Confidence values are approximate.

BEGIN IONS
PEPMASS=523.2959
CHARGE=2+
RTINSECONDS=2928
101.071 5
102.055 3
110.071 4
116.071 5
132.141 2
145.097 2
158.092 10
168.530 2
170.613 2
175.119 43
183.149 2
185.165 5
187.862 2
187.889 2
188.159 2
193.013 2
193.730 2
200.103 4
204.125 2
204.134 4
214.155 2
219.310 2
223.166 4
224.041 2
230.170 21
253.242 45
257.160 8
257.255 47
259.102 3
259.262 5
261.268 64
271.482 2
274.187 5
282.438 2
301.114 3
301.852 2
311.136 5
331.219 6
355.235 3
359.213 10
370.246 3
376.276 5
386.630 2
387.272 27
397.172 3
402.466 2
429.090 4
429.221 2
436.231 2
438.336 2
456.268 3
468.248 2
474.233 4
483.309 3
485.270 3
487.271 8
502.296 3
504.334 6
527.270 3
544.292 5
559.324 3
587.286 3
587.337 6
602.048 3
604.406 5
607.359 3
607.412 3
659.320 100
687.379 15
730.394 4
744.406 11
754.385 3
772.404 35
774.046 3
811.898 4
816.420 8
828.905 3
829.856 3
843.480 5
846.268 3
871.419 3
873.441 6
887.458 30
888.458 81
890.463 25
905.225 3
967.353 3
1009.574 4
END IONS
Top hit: [+229.1629]-EQGDLVR, almost certain, 99%
Error: +0.6 ppm
Share of listed intensity explained: 40%
Protein: Glycine--tRNA ligase (MGAL_10B063688, A0A8B6D126)
Residues: 76-82
What each peak is: 101.071 [imm. Q], 102.055 [imm. E], 158.092 [y1-NH3], 175.119 [y1], 230.170 [tag ion], 257.160 [y2-NH3], 274.187 [y2], 301.114 [int. QGD], 331.219 [a1], 359.213 [b1], 370.246 [y3-NH3], 387.272 [y3], 485.270 [y4-NH3], 487.271 [b2], 502.296 [y4], 527.270 [b3-NH3], 544.292 [b3], 559.324 [y5], 659.320 [b4], 687.379 [y6], 744.406 [a5], 772.404 [b5]

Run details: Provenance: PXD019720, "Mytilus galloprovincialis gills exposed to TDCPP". The sample comes from Mytilus galloprovincialis. The sample: run type: fraction series; material: gills; mixed conditions: control, solvent control (acetone) and TDCPP 10 µg/L at 7 and 28 days; extract: high pH reversed-phase peptide fraction; fraction: fraction 1. Digestion protease: trypsin. Acquisition was done on LTQ Orbitrap Elite.